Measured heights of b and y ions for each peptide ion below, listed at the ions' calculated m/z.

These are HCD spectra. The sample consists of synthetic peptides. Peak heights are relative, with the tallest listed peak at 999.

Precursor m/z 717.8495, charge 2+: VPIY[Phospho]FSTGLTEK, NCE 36
147.113	210	y1
197.128	300	b2
276.155	140	y2
310.213	50	b3
377.203	290	y3
490.287	70	y4
547.309	200	y5
553.242	120	b4
619.789	120	y10++
648.356	150	y6
668.315	999	y11++
700.311	40	b5
735.388	270	y7
882.457	360	y8
945.412	30	b8
1125.486	569	y9
1238.570	230	y10
1335.623	40	y11

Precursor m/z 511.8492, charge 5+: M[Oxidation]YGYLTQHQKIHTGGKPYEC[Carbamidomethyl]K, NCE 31
147.113	638	y1
307.143	744	y2
311.106	213	b2
348.655	574	y5++
392.854	159	y10+++
436.186	244	y3
469.724	170	y8++
473.247	106	y12+++
520.247	574	y9++
561.619	924	y14+++
588.777	266	y10++
620.646	170	b16+++
637.988	819	y16+++
675.683	829	y17+++
690.342	191	b11++
696.302	999	y5
709.366	319	y12++
730.037	128	y18+++
749.044	404	y19+++
773.396	202	y13++
841.925	170	y14++
938.440	213	y8
1039.488	266	y9

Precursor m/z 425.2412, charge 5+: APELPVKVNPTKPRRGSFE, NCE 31
148.060	50	y1
169.097	60	b2
298.140	60	b3
392.216	150	y10+++
424.722	230	y7++
430.230	10	y11+++
463.253	30	y12+++
488.770	220	y8++
505.951	290	y13+++
523.306	30	b10++
538.974	110	y14+++
539.294	240	y9++
571.325	999	y15+++
587.820	639	y10++
607.345	20	b6
609.020	270	y16+++
610.023	40	b17+++
644.841	569	y11++
652.034	80	y17+++
694.376	639	y12++
758.423	509	y13++
807.957	200	y14++
856.484	170	y15++

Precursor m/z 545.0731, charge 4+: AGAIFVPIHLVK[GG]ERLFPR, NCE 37
129.066	110	b2
175.119	30	y1
200.103	110	b3
272.172	20	y2
313.187	20	b4
470.277	350	y10+++
507.972	30	y11+++
530.307	30	y7++
532.324	20	y4
540.323	270	y12+++
573.346	60	y13+++
579.841	160	y8++
636.383	270	y9++
688.425	20	y5
704.912	490	y10++
761.454	140	y11++
809.981	999	y12++
859.515	80	y13++
933.049	80	y14++
1158.674	20	y8

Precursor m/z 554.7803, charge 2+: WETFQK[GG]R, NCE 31
175.119	80	y1
316.129	180	b2
346.696	10	y4++
397.219	20	y5++
417.177	40	b3
417.257	70	y2
545.315	170	y3
692.384	260	y4
793.432	999	y5
922.474	380	y6

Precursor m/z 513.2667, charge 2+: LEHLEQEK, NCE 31
147.113	220	y1
243.134	80	b2
276.155	60	y2
380.193	280	b3
392.203	999	y6++
456.725	70	y7++
493.277	50	b4
533.257	90	y4
646.341	260	y5
783.400	250	y6
879.421	80	b7